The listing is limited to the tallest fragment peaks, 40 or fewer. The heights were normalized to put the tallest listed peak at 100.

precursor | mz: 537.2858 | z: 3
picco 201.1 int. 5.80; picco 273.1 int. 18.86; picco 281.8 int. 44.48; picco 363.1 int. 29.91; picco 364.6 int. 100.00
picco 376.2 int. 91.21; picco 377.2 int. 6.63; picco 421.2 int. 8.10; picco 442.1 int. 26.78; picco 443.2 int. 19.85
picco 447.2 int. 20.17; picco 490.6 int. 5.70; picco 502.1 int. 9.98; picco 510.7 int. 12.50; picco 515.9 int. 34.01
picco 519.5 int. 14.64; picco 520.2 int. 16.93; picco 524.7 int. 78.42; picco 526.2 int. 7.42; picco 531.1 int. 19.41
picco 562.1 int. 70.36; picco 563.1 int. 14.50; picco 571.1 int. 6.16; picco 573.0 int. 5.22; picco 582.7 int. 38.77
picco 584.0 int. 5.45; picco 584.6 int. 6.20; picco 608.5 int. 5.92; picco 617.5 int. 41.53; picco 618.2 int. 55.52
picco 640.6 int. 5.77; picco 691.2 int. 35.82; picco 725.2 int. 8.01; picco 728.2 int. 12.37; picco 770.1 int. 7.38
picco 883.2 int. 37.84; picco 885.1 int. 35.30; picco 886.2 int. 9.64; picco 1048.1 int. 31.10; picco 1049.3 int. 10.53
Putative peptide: DITLQQDAYWK(+229.16) [99%]
Formula: C71[13C]4H113N16[15N]O22; Calculated monoisotopic mass: 1608.8351 Da; Error: +0.3 ppm; Matched intensity: 63%; Cleavages seen: 7 of 10; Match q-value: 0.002; Protein match: Microtubule-associated protein 1A (Map1a, Q9QYR6); Species: Mus musculus; Precursor neutral mass: 1608.836 Da; Residues whose order the peaks leave open: D1-I2, Q6-A8
Peak labels: 376.2 -> y1, 562.1 -> y2, 281.8 -> y2^2+, 725.2 -> y3, 363.1 -> y3^2+, 520.2 -> y6^2+, 584.6 -> y7^2+, 640.6 -> y8^2+, 691.2 -> y9^2+, 571.1 -> b5, 885.1 -> b8, 1048.1 -> b9, 524.7 -> b9^2+, 618.2 -> b10^2+, 447.2 -> y5-18^2+, 515.9 -> b9-18^2+, 608.5 -> b10-18^2+, 531.1 -> p-18^3+, 377.2 -> y1 isotope, 563.1 -> y2 isotope, 886.2 -> b8 isotope, 1049.3 -> b9 isotope

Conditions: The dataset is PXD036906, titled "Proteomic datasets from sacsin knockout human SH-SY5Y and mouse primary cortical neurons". The analysed material came from Mus musculus. Proteolytic enzyme: trypsin. Fragmentation = CID. Fragment masses are of low resolution, good to about 0.5 m/z.